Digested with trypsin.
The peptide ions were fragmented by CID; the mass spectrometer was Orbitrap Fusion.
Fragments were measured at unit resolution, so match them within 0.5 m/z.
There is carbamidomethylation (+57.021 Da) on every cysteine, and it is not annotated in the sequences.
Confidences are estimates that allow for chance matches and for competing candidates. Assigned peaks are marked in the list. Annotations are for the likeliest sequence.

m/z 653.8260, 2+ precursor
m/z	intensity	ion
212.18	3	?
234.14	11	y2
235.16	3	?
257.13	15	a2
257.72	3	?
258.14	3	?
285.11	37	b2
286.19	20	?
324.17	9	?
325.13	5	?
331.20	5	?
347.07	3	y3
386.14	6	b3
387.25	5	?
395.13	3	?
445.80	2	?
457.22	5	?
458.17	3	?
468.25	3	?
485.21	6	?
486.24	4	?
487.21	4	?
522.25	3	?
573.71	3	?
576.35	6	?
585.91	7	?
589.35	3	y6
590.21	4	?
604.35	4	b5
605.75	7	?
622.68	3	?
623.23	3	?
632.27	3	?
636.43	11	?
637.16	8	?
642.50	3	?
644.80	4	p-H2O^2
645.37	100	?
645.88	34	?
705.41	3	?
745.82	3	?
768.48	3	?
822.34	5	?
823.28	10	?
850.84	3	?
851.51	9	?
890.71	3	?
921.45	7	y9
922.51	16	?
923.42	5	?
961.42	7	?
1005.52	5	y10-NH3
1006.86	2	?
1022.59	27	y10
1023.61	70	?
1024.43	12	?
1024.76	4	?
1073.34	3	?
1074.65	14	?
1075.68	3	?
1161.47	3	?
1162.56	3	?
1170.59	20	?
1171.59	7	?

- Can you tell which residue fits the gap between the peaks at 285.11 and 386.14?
  Difference 101.03, in line with threonine (T) (residue mass 101.05).

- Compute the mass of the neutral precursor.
  1305.637 Da, found by subtracting 1.00728 from the m/z and multiplying the difference by 2.

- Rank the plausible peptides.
  HFTAFNNGAISK (confident)

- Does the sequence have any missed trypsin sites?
  None were missed.